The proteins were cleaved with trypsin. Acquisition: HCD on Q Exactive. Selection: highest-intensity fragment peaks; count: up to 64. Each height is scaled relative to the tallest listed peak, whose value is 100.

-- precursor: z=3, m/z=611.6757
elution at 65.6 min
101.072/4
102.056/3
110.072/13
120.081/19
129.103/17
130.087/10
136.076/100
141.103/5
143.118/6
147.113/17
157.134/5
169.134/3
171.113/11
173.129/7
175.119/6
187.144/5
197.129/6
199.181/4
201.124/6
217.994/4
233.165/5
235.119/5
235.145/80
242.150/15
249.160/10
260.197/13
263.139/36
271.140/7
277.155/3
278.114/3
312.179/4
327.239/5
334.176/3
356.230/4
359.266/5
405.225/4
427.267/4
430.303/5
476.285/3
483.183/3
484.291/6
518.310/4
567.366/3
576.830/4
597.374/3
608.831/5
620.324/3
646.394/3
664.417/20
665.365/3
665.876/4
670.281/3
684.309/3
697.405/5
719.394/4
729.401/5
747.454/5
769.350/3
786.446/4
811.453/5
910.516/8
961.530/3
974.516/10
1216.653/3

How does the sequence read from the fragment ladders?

The precursor at m/z 611.6757, charge 3+, has a neutral mass of 1832.005 Da.

y-ion series, C-terminus onward, starting at 19.018 (water plus a proton):
y1 147.113: +128.095 = K
y2 260.197: +113.084 = L/I
y3 359.266: +99.069 = V
y4 430.303: +71.037 = A
y5 567.366: +137.063 = H
y6 664.417: +97.051 = P
y7 811.453: +147.036 = M(+15.99)
y8 974.516: +163.063 = Y
y? 1216.653: +242.137 = a gap that may be E + L/I, or K + N (this step gives no order)
From the last y ion to the whole peptide (MH+): 616.36 = a gap, left open

So far the sequence reads [616.36][242.137]YM[+15.9949]PHAVLK, with masses in place of the unread parts. L is written for L/I.

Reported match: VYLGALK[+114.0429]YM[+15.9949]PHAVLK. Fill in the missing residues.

The gap of 616.36 is VYLGAL, calculated 616.358.
The gap of 242.137 is K[+114.0429], calculated 242.138.
Calculated mass 1832.002 Da; observed 1832.005 Da.

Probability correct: 99%
What each peak is:
147.113	y1
260.197	y2
359.266	y3
430.303	y4
567.366	y5
664.417	y6
811.453	y7
974.516	y8
1216.653	y9
608.831	y9^2
729.401	y12^2
263.139	b2
129.103	y1-H2O
130.087	y1-NH3
747.454	y7-CH4SO
910.516	y8-CH4SO
576.830	y9-CH4SO^2
697.405	y12-CH4SO^2
235.145	a2
143.118	LG-CO internal
171.113	LG internal
235.119	PH internal
242.150	LGA internal
249.160	YL-CO internal
277.155	YL internal
334.176	YLG internal
356.230	LK[+114.0429] internal
405.225	PHAV internal
427.267	ALK[+114.0429] internal
484.291	GALK[+114.0429] internal
518.310	PHAVL internal
110.072	H immonium
136.076	Y immonium